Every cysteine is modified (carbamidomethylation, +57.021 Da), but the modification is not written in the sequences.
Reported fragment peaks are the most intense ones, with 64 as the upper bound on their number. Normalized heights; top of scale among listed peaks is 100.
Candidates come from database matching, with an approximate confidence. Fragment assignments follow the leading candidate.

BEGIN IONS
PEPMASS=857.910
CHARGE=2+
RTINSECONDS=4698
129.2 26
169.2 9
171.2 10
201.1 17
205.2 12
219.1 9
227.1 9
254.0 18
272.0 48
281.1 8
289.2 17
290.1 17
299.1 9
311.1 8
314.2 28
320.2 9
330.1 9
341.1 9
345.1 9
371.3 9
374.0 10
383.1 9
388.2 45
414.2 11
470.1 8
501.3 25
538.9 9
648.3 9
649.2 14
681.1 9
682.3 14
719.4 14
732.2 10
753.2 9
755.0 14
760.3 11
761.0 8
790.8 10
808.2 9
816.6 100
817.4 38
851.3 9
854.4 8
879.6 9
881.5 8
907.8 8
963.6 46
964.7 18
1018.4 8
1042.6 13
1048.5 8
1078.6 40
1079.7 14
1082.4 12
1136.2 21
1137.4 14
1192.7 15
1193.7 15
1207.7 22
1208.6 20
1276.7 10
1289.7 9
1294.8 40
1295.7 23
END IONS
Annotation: y2 289.2, y3 388.2, y4 501.3, y5 648.3, y6 719.4, y7 816.6, y8 963.6, y9 1078.6, y10 1207.7, y11 1294.8, b3 290.1, y3-17 371.3, y11-18 1276.7, b2-18 171.2, b8-18 881.5, y7 iso1 817.4, y8 iso1 964.7, y9 iso1 1079.7, y10 iso1 1208.6, y11 iso1 1295.7
What it could be:
#1 TSTMSEDFPAFIVNR (prob. 99%)
Mods: none; Molecular formula: C75H115N19O25S; Calculated mass: 1713.8032 Da; Share of listed intensity explained: 49%; Measured neutral mass: 1713.805 Da

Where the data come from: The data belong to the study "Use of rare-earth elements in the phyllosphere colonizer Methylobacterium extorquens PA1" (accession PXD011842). The material is from Methylorubrum extorquens PA1. Experimental condition: strain: PA1; material: bacterial cells. Proteins were cut into peptides with trypsin. Run on Orbitrap Fusion, fragmented with HCD. Fragment m/z values are accurate only to about 0.5.